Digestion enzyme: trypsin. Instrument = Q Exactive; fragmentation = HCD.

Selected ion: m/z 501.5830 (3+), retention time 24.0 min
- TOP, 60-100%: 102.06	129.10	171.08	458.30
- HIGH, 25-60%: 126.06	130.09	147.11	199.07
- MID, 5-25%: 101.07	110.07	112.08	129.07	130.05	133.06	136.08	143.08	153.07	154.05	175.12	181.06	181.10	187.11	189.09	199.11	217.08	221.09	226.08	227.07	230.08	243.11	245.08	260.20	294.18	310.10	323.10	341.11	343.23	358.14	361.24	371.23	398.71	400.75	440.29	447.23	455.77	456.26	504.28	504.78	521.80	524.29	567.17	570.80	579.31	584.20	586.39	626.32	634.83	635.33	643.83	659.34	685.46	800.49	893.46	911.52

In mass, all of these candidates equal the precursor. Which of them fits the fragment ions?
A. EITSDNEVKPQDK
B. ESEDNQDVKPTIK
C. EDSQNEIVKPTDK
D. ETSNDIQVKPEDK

The answer is B.

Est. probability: 99%
Ion assignments: y1 147.11; y2 260.20; y3 361.24; y4 458.30; y5 586.39; y6 685.46; y6(2+) 343.23; y7 800.49; y7(2+) 400.75; y9(2+) 521.80; y10(2+) 579.31; y11(2+) 643.83; b2 217.08; y1-18 129.10; y1-17 130.09; y4-18 440.29; y8-17 911.52; y8-18(2+) 455.77; y8-17(2+) 456.26; y10-17(2+) 570.80; y11-18(2+) 634.83; b2-18 199.07; a1 102.06; a2 189.09; int. PT-18 181.10; int. PT 199.11; int. ED-18 227.07; int. DN 230.08; int. NQ 243.11; int. ED 245.08; int. DNQ 358.14; immonium Q 101.07; y11-18(2+) isotope 635.33